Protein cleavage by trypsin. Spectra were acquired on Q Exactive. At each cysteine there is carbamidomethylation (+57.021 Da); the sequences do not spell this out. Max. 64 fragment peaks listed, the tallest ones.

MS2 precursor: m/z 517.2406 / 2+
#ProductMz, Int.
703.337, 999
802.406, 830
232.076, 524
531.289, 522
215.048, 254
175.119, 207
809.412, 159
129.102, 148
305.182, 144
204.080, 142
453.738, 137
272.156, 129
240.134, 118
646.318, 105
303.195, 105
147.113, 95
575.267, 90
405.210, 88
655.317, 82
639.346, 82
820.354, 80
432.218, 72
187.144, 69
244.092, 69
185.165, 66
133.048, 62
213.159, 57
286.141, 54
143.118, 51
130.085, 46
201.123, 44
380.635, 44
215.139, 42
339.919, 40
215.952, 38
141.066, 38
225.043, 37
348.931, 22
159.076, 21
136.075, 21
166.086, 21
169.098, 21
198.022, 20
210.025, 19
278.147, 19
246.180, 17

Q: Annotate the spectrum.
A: 175.119 -> y(1)+, 204.080 -> a(2)+, 232.076 -> b(2)+, 432.218 -> y(3)+, 531.289 -> y(4)+, 646.318 -> y(5)+, 703.337 -> y(6)+, 802.406 -> y(7)+

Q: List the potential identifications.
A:
#1 ACVGDVQER 0.99

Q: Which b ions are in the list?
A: b2.

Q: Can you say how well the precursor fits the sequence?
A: Calculation gives m/z 517.2402, hence an error of +0.8 ppm.

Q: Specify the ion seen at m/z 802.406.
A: m/z 802.406 = y(7)+; the last 7 residues (VGDVQER), charge 1+.

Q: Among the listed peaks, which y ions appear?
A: y1, y3, y4, y5, y6 and y7.